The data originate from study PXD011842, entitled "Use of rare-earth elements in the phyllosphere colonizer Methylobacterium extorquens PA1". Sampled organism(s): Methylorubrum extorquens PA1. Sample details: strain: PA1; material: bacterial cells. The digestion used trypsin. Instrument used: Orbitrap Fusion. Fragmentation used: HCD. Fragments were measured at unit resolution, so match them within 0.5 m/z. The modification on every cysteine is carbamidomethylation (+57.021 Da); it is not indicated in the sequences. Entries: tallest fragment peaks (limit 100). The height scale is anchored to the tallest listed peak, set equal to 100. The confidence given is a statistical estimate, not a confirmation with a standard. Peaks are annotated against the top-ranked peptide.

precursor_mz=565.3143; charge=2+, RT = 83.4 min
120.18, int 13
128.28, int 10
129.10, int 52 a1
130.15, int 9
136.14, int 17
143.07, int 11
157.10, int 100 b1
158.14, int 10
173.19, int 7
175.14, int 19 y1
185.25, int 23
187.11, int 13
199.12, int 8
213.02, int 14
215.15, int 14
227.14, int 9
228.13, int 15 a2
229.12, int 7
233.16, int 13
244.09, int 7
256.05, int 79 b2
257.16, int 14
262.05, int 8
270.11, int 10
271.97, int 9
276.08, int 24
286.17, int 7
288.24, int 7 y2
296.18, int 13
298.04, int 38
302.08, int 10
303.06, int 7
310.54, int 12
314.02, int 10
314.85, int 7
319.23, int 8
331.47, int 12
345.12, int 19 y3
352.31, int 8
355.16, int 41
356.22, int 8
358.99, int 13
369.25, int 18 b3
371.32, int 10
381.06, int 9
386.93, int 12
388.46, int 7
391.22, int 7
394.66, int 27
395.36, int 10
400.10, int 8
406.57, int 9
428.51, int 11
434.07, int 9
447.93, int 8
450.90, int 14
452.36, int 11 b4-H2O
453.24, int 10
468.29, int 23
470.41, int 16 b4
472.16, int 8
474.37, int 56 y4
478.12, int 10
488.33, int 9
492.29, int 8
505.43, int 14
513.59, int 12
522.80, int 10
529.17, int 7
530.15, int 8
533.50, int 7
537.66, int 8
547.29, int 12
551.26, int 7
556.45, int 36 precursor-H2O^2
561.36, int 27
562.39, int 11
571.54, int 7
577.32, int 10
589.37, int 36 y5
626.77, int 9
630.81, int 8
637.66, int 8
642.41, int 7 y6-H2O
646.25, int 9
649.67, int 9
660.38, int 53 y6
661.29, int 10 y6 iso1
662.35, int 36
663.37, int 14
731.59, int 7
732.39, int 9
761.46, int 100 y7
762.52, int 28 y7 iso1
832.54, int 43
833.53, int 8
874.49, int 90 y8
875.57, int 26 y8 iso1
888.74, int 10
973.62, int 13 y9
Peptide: (carb)-LVITADEGLR - 90%
Elemental formula: C48H84N14O17 | Monoisotopic mass: 1128.6139 Da | Explained intensity: 45% | Cleavages seen: 9 of 9 | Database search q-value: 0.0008 | Protein match: Acetyl-coenzyme A synthetase (acsA, A9W5V0) | Protein's organism: Methylorubrum extorquens | Neutral mass: 1128.614 Da | Residues whose order the peaks leave open: none